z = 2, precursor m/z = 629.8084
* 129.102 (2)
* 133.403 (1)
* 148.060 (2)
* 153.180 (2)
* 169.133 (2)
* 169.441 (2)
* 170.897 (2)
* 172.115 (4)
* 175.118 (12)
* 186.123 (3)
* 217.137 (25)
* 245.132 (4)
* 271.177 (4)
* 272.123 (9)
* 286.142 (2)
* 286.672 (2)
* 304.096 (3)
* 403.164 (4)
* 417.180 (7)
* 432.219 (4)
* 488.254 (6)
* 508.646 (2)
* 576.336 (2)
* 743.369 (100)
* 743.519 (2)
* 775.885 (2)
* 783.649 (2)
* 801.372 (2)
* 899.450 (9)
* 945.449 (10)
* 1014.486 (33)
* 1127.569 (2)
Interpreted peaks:
175.12: y1
217.14: a2
245.13: b2
272.12: internal DGV
286.14: internal IDG
417.18: b4
432.22: y3
743.37: y6
899.45: y8
1014.49: y9
1127.57: y10
Assignment: MIDGVPVDEQR 99%
Modifications: none
Precursor error: -0.1 ppm
Explained intensity: 78%
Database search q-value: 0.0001
Species: Trichoplusia ni
Measured neutral mass: 1257.602 Da
Order taken from the database: P6-D8, E9-Q10

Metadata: Organisms in this study: Spodoptera frugiperda and Trichoplusia ni. Sample details: strain: High Five; material: cells; extract: tryptic peptides, high pH reversed-phase prefractionated; method: MaxQuant Andromeda peak list, HCD FTMS. Protease: trypsin. These are deconvoluted peaks, so an ion of higher charge, the precursor included, can appear at its 1+ m/z.